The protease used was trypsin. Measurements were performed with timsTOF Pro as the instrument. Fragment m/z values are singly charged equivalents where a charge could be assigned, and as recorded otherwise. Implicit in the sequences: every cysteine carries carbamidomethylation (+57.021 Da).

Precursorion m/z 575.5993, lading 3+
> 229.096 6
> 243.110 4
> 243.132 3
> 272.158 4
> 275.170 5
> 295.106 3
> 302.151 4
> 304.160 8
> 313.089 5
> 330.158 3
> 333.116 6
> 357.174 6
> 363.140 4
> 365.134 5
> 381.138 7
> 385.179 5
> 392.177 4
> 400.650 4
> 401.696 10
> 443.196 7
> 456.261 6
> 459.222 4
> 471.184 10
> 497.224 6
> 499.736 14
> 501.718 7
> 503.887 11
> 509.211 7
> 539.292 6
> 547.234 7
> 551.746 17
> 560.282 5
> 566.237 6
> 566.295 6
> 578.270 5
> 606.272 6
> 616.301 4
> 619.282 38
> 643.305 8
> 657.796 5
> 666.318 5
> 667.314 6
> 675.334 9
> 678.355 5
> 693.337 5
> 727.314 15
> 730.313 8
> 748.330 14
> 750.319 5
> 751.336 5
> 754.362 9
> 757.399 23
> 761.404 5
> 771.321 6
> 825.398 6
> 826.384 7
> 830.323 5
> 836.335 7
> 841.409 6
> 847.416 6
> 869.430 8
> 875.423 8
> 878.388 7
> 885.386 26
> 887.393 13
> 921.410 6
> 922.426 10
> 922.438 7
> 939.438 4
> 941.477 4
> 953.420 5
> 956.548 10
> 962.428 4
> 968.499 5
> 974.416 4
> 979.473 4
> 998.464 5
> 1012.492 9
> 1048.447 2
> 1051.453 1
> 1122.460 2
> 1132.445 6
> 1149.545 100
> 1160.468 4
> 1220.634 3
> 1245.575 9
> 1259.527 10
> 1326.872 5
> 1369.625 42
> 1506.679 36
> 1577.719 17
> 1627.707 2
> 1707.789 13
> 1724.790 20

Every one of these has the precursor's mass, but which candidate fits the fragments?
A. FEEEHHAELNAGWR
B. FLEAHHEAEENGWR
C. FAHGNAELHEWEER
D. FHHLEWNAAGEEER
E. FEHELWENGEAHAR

Answer: C
In terms of matched b and y ions, the counts are 2 for A, 1 for B, 11 for C, 2 for D and 2 for E.

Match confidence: confident
Matched peaks: 1369.625 is y11, 619.282 is y4, 1506.679 is y12, 885.386 is y6, 1577.719 is y13, 727.314 is b7, 748.330 is y5, 499.736 is y7(2+), 304.160 is y2, 730.313 is y5-H2O, 443.196 is y6(2+), 998.464 is y7, 243.110 is GNA internal